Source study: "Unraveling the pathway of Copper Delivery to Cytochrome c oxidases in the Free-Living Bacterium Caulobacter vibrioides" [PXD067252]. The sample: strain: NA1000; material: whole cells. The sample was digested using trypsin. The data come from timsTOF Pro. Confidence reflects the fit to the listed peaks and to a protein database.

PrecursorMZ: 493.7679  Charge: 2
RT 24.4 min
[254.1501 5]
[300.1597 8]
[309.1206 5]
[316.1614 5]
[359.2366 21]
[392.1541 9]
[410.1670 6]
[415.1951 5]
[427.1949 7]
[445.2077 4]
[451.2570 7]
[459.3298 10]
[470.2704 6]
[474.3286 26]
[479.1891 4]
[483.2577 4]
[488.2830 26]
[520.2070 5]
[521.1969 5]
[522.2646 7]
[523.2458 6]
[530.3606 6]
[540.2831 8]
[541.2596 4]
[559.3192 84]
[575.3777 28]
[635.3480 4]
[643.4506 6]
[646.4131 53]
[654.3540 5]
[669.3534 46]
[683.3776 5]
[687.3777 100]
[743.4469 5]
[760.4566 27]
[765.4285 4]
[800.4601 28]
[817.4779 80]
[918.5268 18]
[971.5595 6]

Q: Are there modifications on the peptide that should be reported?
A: Nope.

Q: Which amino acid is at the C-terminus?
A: Residue: arginine (R).

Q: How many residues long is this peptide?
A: 9 residues in total.

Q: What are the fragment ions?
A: {"y3": 359.2366, "y4-H2O": 470.2704, "y4": 488.2830, "y5": 559.3192, "y6": 687.3777, "y7": 800.4601}

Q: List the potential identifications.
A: {"DAIQAEAIR": "99%"}